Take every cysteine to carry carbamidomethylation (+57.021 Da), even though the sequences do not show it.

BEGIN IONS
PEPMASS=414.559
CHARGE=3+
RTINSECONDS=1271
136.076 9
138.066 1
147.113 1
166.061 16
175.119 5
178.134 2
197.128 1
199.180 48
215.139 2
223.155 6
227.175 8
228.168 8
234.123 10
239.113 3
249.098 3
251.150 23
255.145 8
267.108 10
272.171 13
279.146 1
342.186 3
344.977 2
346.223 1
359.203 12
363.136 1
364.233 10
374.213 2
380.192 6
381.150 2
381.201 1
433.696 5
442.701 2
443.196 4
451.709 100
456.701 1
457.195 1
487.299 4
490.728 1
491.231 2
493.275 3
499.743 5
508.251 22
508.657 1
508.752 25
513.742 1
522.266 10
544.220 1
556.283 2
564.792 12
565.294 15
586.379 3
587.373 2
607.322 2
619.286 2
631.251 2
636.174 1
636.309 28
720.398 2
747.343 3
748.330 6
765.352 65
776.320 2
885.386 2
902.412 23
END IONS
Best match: IIIHENYSPR - 99%
Elemental formula: C56H88N16O16
Theoretical neutral mass: 1240.6564 Da
Matched intensity: 86%
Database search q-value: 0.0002
Taxon: Equus caballus
Fragment annotation:
y1: 175.119
y2: 272.171
y3: 359.203
y4: 522.266
y5: 636.309
y6: 765.352
y7: 902.412
y7++: 451.709
y8++: 508.251
y9++: 564.792
b2: 227.175
b6: 720.398
y2-NH3: 255.145
y5-NH3: 619.286
y6-H2O: 747.343
y6-NH3: 748.330
y7-NH3: 885.386
y7-H2O++: 442.701
y7-NH3++: 443.196
y8-NH3++: 499.743
y9-NH3++: 556.283
a2: 199.180
internal-IH-CO: 223.155
internal-HE-CO: 239.113
internal-HE-H2O: 249.098
internal-IH: 251.150
internal-HE: 267.108
internal-IIH: 364.233
internal-IHE: 380.192
internal-HEN: 381.150
internal-IIHE: 493.275
imm. Y: 136.076
y8++ 13C: 508.752
y9++ 13C: 565.294

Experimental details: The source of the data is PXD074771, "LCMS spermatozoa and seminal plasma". The analysed material came from Equus caballus. Paired proteomic comparison of seminal plasma and spermatozoa fractions obtained from the same ejaculates of adult stallions. The aim is to compare abundance-based functional specialization between the two semen compartments. Sample conditions: material: spermatozoa (semen pellet). Digestion: trypsin. Instrument: Q Exactive HF, HCD.